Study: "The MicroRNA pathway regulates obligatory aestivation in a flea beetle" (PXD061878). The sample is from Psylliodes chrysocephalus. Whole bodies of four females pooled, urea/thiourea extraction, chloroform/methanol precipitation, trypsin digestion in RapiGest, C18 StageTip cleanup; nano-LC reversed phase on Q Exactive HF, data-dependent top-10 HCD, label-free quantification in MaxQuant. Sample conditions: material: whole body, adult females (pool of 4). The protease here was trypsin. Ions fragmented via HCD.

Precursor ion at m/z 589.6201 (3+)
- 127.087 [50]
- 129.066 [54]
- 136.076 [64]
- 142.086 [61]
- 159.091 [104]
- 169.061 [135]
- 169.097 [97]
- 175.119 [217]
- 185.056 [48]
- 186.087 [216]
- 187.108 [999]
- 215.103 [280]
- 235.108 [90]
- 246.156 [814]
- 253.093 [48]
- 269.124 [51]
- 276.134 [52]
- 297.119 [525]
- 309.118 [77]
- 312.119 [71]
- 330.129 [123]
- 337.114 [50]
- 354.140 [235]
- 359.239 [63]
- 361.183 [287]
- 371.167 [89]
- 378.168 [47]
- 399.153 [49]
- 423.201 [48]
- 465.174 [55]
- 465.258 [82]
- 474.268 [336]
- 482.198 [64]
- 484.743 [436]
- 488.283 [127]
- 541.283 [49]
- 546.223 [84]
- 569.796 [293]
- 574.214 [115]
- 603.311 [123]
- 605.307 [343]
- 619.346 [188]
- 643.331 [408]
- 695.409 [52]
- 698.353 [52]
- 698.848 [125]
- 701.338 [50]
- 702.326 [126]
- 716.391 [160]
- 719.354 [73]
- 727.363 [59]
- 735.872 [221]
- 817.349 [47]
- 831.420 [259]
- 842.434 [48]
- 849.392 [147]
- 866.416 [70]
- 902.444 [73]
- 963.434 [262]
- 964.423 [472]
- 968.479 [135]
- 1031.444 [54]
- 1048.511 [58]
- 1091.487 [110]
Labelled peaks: 169.061 is b2 | 175.119 is y1 | 269.124 is a3 | 297.119 is b3 | 337.114 is b4-NH3 | 354.140 is b4 | 359.239 is y3 | 371.167 is int. GQGQ | 423.201 is int. GLHD | 465.174 is b5-NH3 | 482.198 is b5 | 484.743 is y8^2 | 488.283 is y4 | 541.283 is y9^2 | 569.796 is y10^2 | 603.311 is y5 | 643.331 is y11^2 | 698.353 is y12-H2O^2 | 698.848 is y12-NH3^2 | 716.391 is y6 | 727.363 is y13-NH3^2 | 735.872 is y13^2 | 831.420 is y7 | 968.479 is y8
Top hit: [-17.0265]-QGQGQFGLHDLDEAIR (prob. 99%)
Modifications: cyclisation to pyroglutamate on the N-terminus
Calculated mass: 1765.8384 Da
Share of listed intensity explained: 38%